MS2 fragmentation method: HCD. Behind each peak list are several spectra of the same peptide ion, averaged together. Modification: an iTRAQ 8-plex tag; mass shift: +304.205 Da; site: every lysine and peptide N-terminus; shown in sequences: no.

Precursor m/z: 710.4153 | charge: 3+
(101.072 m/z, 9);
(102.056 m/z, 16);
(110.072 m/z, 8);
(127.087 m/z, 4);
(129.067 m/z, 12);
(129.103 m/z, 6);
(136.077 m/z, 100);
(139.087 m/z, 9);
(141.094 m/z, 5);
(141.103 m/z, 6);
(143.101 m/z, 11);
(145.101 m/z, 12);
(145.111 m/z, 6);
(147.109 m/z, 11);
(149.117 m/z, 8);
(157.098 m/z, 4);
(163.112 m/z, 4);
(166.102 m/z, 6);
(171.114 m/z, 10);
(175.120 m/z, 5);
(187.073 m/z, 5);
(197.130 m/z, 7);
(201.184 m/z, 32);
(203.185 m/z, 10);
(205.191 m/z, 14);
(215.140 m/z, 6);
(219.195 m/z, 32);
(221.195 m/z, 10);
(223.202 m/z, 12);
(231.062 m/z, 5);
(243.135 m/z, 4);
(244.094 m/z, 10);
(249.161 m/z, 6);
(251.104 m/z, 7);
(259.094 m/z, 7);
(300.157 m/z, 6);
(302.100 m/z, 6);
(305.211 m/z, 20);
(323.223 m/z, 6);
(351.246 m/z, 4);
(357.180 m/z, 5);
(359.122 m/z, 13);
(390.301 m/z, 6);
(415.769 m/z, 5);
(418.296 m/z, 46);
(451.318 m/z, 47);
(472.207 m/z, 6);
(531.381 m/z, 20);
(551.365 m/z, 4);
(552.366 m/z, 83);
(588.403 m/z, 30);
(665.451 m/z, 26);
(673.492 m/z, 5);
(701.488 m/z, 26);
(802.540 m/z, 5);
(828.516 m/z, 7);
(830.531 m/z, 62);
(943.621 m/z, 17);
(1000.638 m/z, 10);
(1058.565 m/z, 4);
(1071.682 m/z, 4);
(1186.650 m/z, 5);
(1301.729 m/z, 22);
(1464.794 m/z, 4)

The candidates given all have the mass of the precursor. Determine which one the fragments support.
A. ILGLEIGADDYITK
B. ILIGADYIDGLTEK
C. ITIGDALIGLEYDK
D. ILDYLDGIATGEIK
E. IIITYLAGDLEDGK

Candidate A. Matched b and y ion counts: 15 for A, 4 for B, 2 for C, 3 for D and 3 for E.

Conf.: near certain
Annotated peaks: 451.318 y1 | 552.366 y2 | 665.451 y3 | 828.516 y4 | 1058.565 y6 | 418.296 b1 | 531.381 b2 | 588.403 b3 | 701.488 b4 | 830.531 b5 | 943.621 b6 | 1000.638 b7 | 1071.682 b8 | 1301.729 b10 | 1464.794 b11 | 390.301 a1 | 673.492 a4 | 802.540 a5 | 101.072 internal-GA-CO | 129.067 internal-GA | 171.114 internal-LG | 187.073 internal-AD | 197.130 internal-IT-H2O | 215.140 internal-IT | 231.062 internal-DD | 243.135 internal-LE | 244.094 internal-GAD | 300.157 internal-GLE | 302.100 internal-ADD | 357.180 internal-IGAD | 359.122 internal-GADD | 102.056 imm(E) | 136.077 imm(Y) | 305.211 tag ion